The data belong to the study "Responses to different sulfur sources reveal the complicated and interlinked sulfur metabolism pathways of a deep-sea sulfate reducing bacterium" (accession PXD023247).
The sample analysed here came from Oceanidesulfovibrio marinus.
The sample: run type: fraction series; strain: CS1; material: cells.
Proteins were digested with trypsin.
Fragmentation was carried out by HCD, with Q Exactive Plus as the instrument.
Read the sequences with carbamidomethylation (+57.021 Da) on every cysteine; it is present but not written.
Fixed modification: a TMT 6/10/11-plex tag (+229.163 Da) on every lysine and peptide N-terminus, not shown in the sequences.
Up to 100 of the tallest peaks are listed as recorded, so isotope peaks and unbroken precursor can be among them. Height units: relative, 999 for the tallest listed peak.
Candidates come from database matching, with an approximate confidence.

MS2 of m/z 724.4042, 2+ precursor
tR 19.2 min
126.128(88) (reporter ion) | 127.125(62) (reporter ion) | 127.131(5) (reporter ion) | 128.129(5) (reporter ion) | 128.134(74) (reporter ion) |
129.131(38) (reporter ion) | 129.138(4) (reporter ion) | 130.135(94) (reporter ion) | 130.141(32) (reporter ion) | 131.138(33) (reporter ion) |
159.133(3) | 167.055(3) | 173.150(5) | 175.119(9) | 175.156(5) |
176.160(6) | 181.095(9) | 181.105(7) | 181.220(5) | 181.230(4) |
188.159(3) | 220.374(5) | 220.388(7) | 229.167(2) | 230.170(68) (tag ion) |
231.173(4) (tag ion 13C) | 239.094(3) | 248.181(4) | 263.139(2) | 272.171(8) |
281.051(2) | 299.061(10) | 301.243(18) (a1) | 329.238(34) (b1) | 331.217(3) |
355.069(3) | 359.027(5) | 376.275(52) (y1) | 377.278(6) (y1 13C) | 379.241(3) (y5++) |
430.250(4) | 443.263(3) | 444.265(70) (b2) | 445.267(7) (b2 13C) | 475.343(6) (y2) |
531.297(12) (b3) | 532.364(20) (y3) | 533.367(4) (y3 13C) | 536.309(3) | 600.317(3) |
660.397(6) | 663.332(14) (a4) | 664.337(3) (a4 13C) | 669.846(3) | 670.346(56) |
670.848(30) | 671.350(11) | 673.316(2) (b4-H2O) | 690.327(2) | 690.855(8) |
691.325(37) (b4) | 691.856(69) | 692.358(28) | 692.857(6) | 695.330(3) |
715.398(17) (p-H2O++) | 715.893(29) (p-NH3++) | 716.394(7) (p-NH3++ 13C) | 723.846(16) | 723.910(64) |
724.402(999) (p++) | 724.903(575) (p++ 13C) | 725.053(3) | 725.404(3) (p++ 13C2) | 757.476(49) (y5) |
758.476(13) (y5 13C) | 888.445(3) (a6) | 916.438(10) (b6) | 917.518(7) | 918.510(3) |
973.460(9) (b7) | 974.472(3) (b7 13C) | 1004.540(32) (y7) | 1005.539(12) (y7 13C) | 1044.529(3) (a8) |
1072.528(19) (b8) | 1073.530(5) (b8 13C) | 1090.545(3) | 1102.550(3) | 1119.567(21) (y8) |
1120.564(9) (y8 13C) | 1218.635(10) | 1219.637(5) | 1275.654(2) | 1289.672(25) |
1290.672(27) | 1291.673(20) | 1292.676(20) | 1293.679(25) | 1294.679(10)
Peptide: VDSCPQGVK
Match confidence: 0.99
Modifications: only the fixed ones
Mass error: +2.2 ppm
Order not fixed by the main ion series: P5-Q6